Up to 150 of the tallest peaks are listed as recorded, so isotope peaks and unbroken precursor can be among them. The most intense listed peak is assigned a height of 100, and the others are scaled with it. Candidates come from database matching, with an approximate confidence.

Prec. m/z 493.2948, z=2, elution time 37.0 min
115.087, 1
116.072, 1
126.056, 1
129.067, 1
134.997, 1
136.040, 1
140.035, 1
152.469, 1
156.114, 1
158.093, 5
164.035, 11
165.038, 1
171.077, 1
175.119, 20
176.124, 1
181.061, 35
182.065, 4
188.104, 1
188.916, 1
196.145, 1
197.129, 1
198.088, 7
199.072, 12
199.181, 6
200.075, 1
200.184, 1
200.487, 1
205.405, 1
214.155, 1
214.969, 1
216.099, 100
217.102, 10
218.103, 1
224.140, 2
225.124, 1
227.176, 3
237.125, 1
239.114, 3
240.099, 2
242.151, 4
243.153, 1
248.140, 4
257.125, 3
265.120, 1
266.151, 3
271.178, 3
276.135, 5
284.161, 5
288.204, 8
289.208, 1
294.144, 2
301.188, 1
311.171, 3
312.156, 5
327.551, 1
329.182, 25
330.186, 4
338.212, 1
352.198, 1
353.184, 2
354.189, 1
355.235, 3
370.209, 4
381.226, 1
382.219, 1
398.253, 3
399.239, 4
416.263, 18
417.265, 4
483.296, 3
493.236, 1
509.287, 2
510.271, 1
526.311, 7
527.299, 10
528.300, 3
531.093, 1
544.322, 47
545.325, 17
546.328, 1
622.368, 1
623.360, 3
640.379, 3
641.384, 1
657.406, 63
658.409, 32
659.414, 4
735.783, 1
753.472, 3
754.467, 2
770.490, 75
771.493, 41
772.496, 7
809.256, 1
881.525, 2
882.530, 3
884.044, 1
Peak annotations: y1 (175.119) | y2 (288.204) | y3 (416.263) | y4 (544.322) | y5 (657.406) | y6 (770.490) | b2 (216.099) | b3 (329.182) | y1-NH3 (158.093) | y2-NH3 (271.178) | y3-H2O (398.253) | y3-NH3 (399.239) | y4-H2O (526.311) | y4-NH3 (527.299) | y5-NH3 (640.379) | y7-NH3 (881.525) | b2-H2O (198.088) | b2-NH3 (199.072) | b3-H2O (311.171) | b3-NH3 (312.156) | a2 (188.104) | a3 (301.188) | int(LL-CO) (199.181) | int(QL-CO) (214.155) | int(LL) (227.176) | int(QL) (242.151) | int(QQ) (257.125) | int(QLL) (355.235) | int(LQQ) (370.209) | int(QLLQ) (483.296) | y1 iso1 (176.124) | b2-NH3 iso1 (200.075) | int(LL-CO) iso1 (200.184) | b2 iso1 (217.102) | b2 iso2 (218.103) | int(QL) iso1 (243.153) | y2 iso1 (289.208) | b3 iso1 (330.186) | y3 iso1 (417.265) | y4-NH3 iso1 (528.300) | y4 iso1 (545.325) | y4 iso2 (546.328) | y5-NH3 iso1 (641.384) | y5 iso1 (658.409) | y5 iso2 (659.414) | y6 iso1 (771.493) | y6 iso2 (772.496) | y7-NH3 iso1 (882.530)
Potential peptides:
#1 SQLLQQLR (90%)
#2 SQLIQQLR (10%)
The I/L forms fit the peaks equally well.
Formula: C42H76N14O13; Intensity explained: 84%; Cleavages seen: 6 of 7; Measured neutral mass: 984.575 Da; Order not shown by the fragments: S1-Q2

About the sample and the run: The origin of the sample is Homo sapiens. Proteins were cut into peptides with trypsin. Peptides were fragmented with HCD.